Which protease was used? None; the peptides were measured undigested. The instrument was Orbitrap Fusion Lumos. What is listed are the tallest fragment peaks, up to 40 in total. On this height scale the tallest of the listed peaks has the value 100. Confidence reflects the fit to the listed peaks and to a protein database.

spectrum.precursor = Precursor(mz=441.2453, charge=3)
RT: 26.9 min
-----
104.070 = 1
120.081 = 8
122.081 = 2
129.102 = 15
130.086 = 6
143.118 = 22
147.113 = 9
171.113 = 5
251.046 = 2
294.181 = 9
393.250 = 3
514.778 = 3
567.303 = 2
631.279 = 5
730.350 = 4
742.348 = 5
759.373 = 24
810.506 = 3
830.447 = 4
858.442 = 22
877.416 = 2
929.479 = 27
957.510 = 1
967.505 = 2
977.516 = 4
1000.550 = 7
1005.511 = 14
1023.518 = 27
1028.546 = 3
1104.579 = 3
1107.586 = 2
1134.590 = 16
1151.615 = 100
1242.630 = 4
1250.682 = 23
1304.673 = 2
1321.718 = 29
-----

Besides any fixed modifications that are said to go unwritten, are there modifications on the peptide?
No, none to report.

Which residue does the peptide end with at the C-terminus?
Lysine, written K.

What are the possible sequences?
AVKGRSTNDVFK
Confidence in the match: 99%

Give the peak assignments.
{"1151.62": "y10", "1321.72": "precursor", "1023.52": "y9", "929.48": "b9", "1250.68": "y11", "143.12": "a2", "1134.59": "y10-NH3", "129.10": "y1-H2O", "1005.51": "y9-H2O", "147.11": "y1", "294.18": "y2", "120.08": "imm F", "1000.55": "a10", "130.09": "y1-NH3", "171.11": "b2", "393.25": "y3", "1028.55": "b10", "514.78": "b10²⁺", "567.30": "y10-H2O²⁺"}

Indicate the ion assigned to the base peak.
The ion y10 accounts for m/z 1151.615: the last 10 residues (KGRSTNDVFK), charge 1+.

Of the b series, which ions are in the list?
b2, b9 and b10.